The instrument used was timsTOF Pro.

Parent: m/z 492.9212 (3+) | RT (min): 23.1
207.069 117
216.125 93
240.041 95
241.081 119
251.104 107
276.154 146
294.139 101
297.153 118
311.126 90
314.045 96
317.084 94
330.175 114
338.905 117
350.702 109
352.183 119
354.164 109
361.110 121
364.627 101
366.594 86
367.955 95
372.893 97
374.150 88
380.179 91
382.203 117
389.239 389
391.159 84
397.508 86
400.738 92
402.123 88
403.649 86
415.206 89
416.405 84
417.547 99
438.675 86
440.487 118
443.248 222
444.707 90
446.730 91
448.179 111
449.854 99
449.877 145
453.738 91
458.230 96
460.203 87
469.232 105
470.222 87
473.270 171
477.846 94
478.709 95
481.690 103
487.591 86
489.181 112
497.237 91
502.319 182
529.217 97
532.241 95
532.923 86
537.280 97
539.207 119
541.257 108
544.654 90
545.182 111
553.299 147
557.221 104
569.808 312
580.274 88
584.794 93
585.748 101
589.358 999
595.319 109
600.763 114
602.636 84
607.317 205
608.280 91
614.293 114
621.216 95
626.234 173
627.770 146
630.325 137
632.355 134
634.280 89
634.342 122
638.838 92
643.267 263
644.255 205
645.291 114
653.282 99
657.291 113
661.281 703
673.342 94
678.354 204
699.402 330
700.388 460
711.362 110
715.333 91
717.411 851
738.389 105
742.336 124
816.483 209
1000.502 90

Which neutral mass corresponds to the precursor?
1475.742 Da. Working: subtract the proton mass 1.00728 from the m/z, then multiply by 3.

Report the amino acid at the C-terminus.
Lysine, K.

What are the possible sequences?
NSKDSEVQSLLEK, confident

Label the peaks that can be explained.
589.358 y5; 717.411 y6; 661.281 b6; 700.388 y6-NH3; 389.239 y3; 699.402 y6-H2O; 643.267 b6-H2O; 443.248 internal-SLLE; 816.483 y7; 644.255 b6-NH3; 502.319 y4; 473.270 y8(2+); 276.154 y2; 742.336 b7-H2O; 330.175 b3; 350.702 y6-NH3(2+); 532.241 b5; 673.342 y12-NH3(2+); 444.707 b8(2+); 460.203 internal-KDSE